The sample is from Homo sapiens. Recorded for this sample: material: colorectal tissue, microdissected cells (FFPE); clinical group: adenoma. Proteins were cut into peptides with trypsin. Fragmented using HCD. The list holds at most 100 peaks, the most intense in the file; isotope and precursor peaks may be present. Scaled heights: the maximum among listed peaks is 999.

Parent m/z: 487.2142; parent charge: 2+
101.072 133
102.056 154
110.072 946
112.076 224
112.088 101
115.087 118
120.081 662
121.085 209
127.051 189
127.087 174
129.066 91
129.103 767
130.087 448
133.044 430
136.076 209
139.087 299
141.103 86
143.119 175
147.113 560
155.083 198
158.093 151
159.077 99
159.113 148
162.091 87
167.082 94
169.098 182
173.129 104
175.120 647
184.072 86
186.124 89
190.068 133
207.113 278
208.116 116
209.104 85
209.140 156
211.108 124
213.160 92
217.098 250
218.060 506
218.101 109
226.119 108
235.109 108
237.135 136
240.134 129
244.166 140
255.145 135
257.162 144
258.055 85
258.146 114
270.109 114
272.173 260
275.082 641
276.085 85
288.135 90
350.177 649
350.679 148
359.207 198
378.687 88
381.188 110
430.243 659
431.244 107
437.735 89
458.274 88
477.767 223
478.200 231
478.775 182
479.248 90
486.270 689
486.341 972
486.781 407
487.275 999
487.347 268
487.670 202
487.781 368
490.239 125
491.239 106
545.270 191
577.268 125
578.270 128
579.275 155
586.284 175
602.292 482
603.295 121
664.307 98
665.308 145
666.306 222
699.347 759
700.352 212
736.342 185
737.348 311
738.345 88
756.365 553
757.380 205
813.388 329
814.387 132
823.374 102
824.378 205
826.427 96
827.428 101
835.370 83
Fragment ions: 175.120: y1 +R | 272.173: y2 +P | 359.207: y3 +S | 430.243: y4 +A | 545.270: y5 +D | 602.292: y6 +G | 699.347: y7 +P | 350.177: y7++ | 756.365: y8 +G | 378.687: y8++ | 813.388: y9 +G | 218.060: b2 +C[+57.0215]G | 275.082: b3 +G | 158.093: y1-NH3 | 255.145: y2-NH3 | 133.044: a1 | 190.068: a2 | 270.109: internal PGD | 112.088: imm R-NH3 | 276.085: b3 M+1 | 350.679: y7++ M+1 | 431.244: y4 M+1 | 603.295: y6 M+1 | 700.352: y7 M+1 | 814.387: y9 M+1
Proposed peptides:
1) C[+57.0215]GGPGDASPR (0.99)
Chemical formula: C37H60N14O15S | Theoretical neutral mass: 972.4083 Da | Matched intensity: 32% | Taxon: Homo sapiens | Stretches of unproven order: none